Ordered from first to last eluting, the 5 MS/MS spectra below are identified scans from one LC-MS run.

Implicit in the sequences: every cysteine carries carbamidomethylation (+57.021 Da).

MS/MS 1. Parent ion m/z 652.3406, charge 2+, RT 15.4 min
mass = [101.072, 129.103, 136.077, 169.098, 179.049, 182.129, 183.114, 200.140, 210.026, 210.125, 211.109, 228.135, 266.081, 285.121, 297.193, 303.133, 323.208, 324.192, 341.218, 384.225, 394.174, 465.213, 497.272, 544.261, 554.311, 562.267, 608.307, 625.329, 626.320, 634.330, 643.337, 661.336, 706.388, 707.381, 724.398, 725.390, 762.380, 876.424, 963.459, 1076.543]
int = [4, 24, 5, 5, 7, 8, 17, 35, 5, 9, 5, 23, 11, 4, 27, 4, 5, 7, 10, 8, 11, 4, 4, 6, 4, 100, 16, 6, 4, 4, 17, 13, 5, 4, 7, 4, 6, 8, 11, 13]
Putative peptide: QVLSNTVPAKSC
P(correct): 99%
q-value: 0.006
Protein: Kappa-casein (CSN3, P02668)
Residues: 98-109
Labelled peaks:
a1 101.072
int(PA) 169.098
y1 179.049
a2 200.140
b2-H2O 210.125
b2-NH3 211.109
b2 228.135
y2 266.081
int(SNT-H2O) 285.121
int(PAK) 297.193
int(SNT) 303.133
b3-H2O 323.208
b3-NH3 324.192
b3 341.218
int(PAKS) 384.225
y3 394.174
y4 465.213
y5-H2O 544.261
b11-H2O^2 554.311
y5 562.267
b6-H2O 625.329
b6-NH3 626.320
b6 643.337
y6 661.336
b7-H2O 724.398
b7-NH3 725.390
y7 762.380
y8 876.424
y9 963.459
y10 1076.543

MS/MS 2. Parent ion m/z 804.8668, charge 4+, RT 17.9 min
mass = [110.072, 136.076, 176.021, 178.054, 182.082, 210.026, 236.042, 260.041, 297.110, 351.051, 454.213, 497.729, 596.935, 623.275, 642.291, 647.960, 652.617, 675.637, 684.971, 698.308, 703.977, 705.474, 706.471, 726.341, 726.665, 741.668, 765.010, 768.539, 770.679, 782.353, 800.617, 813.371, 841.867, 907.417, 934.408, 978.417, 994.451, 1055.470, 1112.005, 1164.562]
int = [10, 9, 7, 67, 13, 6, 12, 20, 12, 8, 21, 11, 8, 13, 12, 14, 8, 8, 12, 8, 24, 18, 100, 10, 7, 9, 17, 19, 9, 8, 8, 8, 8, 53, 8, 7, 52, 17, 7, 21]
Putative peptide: GPHQGPGQDHEREEQGQGQGLSPERVEDY
P(correct): 90%
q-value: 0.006
Protein: Protamine-2 (Prm2, P07978)
Residues: 12-40
Labelled peaks:
imm. H 110.072
imm. Y 136.076
y1 182.082
y2 297.110
y7^2 454.213
y8^2 497.729
b17^3 623.275
b18^3 642.291
b19^3 684.971
b20^3 703.977
int(PERVED) 726.341
b21^3 741.668
b22^3 770.679
precursor-NH3^4 800.617
b15^2 841.867
y7 907.417
b17^2 934.408
y8 994.451
b20^2 1055.470
b21^2 1112.005
y10 1164.562

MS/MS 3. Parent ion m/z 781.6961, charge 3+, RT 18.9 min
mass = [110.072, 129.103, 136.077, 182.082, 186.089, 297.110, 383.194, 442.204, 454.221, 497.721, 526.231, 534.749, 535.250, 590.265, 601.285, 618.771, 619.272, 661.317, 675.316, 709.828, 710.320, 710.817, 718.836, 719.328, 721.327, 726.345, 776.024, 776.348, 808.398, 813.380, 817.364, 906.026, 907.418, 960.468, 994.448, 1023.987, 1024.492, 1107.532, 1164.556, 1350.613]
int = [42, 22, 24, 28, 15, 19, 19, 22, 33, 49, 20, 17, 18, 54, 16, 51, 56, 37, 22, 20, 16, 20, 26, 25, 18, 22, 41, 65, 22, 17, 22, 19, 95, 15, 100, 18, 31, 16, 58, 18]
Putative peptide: HEREEQGQGQGLSPERVEDY
P(correct): 90%
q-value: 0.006
Protein: Protamine-2 (Prm2, P07978)
Residues: 21-40
Labelled peaks:
imm. H 110.072
imm. Y 136.077
y1 182.082
int(QG) 186.089
y2 297.110
b8^2 497.721
b9^2 526.231
b10^2 590.265
b11^2 618.771
b11^2 isotope 619.272
b12^2 675.316
b13-H2O^2 709.828
b13-NH3^2 710.320
b13-NH3^2 isotope 710.817
b13^2 718.836
int(PERVED) 726.345
precursor-NH3^3 776.024
y7 907.418
b8 994.448
b18^2 1023.987
b18^2 isotope 1024.492
y9 1107.532
y10 1164.556

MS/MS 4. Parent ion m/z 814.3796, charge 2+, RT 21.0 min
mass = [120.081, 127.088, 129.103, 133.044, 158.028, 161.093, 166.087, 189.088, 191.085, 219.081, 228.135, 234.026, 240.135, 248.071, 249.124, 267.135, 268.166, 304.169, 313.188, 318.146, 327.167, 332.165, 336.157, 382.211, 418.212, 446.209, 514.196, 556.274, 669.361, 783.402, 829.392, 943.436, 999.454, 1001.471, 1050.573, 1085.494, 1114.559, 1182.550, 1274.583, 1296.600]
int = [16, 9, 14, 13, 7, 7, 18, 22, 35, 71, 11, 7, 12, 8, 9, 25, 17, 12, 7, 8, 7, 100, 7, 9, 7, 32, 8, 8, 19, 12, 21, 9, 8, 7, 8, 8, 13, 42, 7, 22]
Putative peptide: M(ox)AINPSKENLCSTF
P(correct): 99%
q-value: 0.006
Protein: Alpha-S2-casein (CSN1S2, P02663)
Residues: 41-54
Labelled peaks:
imm. F 120.081
imm. C(cam) 133.044
int(ST-CO) 161.093
y1 166.087
int(ST) 189.088
a2 191.085
b2 219.081
int(IN) 228.135
int(CS) 248.071
y2-H2O 249.124
y2 267.135
b3-CH4SO 268.166
a3 304.169
int(PSK) 313.188
b3 332.165
y3-H2O 336.157
b4-CH4SO 382.211
a4 418.212
b4 446.209
y4 514.196
int(PSKEN) 556.274
int(PSKENL) 669.361
b9 1001.471
y9 1085.494
b10 1114.559
y10 1182.550
b11 1274.583
y11 1296.600

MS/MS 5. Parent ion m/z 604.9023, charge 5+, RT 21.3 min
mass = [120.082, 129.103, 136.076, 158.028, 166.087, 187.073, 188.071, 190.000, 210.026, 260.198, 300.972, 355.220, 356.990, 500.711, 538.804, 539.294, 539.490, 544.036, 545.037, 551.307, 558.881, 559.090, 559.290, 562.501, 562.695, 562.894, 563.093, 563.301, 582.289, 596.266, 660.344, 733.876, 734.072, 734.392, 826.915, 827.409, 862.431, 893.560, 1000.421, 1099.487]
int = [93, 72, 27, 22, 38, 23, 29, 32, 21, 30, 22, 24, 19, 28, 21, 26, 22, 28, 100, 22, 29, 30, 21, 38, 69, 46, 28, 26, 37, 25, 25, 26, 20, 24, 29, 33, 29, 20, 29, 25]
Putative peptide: AAHCGVTTSDVVVAGEFDQGSSSEKIQKL
P(correct): 90%
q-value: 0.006
Protein: Chymotrypsinogen A (P00766)
Residues: 55-83
Labelled peaks:
imm. F 120.082
y2 260.198
b10^2 500.711
y10^2 538.804
b6 596.266
y12^2 660.344
y13^2 733.876
y15^2 826.915
y15^2 isotope 827.409
y16^2 862.431
b10 1000.421
b11 1099.487

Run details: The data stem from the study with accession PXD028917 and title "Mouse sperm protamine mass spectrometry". The biological material was derived from Mus musculus. The study looks for post-translational modifications on mouse protamine 1 to begin to understand the role of conserved non-arginine residues in sperm DNA compaction. Acid-extracted sperm protein was gel-separated, and the protamine band was digested with three different proteases, each analysed separately by LC-MS/MS. Recorded for this sample: material: sperm; extract: acid-extracted protein, gel band of protamine 1 and 2. The proteins underwent chymotrypsin digestion. MS instrument: Q Exactive.